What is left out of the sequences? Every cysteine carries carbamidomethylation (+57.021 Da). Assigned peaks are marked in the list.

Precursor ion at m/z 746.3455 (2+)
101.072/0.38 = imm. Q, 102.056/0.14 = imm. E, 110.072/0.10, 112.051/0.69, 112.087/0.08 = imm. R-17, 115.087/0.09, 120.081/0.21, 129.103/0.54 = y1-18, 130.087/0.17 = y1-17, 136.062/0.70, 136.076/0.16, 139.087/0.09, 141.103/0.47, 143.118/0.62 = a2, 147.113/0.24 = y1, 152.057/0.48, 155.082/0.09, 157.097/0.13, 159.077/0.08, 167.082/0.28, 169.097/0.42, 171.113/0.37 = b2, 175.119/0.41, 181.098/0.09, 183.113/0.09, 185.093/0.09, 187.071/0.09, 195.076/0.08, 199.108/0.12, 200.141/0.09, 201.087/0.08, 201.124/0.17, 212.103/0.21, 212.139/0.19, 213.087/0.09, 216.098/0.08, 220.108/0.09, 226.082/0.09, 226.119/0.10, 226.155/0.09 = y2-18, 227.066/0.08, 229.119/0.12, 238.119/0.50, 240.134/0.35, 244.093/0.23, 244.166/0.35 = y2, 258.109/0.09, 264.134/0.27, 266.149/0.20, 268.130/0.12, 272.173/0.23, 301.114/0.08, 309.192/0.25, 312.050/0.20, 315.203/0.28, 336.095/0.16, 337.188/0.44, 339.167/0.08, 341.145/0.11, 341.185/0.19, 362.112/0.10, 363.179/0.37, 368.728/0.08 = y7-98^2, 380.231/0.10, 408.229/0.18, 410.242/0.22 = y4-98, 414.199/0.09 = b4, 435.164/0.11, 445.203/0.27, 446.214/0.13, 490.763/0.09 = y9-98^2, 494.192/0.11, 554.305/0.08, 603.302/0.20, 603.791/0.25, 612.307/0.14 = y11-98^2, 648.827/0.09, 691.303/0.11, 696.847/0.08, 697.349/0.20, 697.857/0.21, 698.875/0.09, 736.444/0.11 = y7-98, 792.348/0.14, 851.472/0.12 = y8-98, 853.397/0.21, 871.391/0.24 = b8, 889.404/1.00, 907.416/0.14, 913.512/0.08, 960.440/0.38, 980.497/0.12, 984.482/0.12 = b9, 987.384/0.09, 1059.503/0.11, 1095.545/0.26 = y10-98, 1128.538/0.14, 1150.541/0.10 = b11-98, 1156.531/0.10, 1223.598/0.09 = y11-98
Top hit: AVQDEDGRLPS[Phospho]PK
Match probability: 0.99
Calculated monoisotopic mass: 1490.6766 Da
Precursor error: -0.1 ppm
Intensity explained: 23%
Protein: Uncharacterized protein (NCU06065, Q7S4Y5)
Residues: 949-961
Protein's organism: Neurospora crassa
Neutral mass: 1490.676 Da

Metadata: organism=Neurospora crassa. Digestion of the proteins employed trypsin. Spectrometer: Q Exactive.